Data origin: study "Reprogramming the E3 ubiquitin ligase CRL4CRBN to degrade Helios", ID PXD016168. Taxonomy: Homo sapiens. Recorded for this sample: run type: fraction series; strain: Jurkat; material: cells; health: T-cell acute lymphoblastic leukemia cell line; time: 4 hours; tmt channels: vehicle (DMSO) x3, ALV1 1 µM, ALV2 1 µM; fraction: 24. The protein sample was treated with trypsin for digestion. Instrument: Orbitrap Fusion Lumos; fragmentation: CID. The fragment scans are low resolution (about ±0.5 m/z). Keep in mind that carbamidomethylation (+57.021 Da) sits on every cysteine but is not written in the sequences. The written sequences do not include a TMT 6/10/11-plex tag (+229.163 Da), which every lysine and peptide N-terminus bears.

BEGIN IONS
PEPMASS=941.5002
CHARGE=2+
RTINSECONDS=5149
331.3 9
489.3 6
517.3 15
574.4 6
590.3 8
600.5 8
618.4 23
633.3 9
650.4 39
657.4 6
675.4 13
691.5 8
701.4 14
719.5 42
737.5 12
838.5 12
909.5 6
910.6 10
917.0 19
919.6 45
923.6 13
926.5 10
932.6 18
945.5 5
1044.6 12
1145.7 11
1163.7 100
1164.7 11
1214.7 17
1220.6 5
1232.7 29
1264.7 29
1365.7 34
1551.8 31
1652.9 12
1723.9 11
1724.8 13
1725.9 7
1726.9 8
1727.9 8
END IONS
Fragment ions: 650.4 (y6), 737.5 (y7 +S), 838.5 (y8 +T), 1163.7 (y11 +PEV), 1264.7 (y12 +T), 1365.7 (y13 +T), 1551.8 (y14 +W), 331.3 (b1 +T), 517.3 (b2 +W), 618.4 (b3 +T), 719.5 (b4 +T), 945.5 (b6 +PE), 1044.6 (b7 +V), 1145.7 (b8 +T), 1232.7 (b9 +S), 600.5 (b3-H2O), 701.4 (b4-H2O), 1214.7 (b9-H2O), 489.3 (a2), 590.3 (a3), 691.5 (a4), 932.6 (p-H2O++), 1164.7 (y11 M+1)
Putative peptide: TWTTPEVTSPPPSPR (confidence 99%)
Modified residues: only the fixed ones
Chemical formula: C82[13C]4H133N20[15N]O26
Monoisotopic mass: 1880.9835 Da
Precursor error: +1.2 ppm
Matched intensity: 71%
Backbone bonds with an ion: 8 of 14
Protein's organism: Homo sapiens